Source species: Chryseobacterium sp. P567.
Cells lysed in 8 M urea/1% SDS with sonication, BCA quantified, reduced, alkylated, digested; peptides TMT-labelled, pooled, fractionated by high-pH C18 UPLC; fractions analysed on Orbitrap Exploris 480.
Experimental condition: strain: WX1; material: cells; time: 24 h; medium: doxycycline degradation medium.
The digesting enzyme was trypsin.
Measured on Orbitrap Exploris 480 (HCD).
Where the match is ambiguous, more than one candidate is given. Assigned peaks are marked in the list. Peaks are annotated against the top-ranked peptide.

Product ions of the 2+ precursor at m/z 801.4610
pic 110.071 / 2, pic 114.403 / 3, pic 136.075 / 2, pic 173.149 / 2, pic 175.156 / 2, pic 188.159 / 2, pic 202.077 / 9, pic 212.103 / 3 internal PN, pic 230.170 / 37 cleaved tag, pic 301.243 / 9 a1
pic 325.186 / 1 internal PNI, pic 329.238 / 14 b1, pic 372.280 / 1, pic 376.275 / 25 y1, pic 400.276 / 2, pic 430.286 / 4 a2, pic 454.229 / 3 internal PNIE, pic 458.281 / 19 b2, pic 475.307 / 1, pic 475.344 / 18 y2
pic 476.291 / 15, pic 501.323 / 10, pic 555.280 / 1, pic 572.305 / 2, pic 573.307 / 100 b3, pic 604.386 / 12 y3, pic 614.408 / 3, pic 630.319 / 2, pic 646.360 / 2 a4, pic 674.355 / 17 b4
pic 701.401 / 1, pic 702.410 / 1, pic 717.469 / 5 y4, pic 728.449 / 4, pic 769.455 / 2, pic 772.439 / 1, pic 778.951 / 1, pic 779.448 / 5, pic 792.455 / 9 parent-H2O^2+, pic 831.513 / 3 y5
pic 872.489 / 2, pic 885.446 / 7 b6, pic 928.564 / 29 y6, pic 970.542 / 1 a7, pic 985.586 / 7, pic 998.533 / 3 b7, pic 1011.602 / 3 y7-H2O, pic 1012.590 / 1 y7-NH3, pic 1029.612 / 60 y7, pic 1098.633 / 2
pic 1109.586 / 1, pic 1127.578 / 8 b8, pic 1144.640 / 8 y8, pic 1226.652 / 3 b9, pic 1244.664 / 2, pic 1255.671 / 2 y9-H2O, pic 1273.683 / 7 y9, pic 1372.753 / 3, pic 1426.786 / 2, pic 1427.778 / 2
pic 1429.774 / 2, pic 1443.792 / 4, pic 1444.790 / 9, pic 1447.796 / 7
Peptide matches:
#1 (+229.16)-VEN(+0.98)TPNIEVK(+229.16) (99%)
PTMs: a TMT 6/10/11-plex tag on the N-terminus, deamidation on N3 and a TMT 6/10/11-plex tag on K10 | Molecular formula: C65[13C]8H122N14[15N]2O23 | Calculated mass: 1600.9078 Da | Share of listed intensity explained: 78% | Bonds covered: 9 of 9 | Order not fixed by the main ion series: none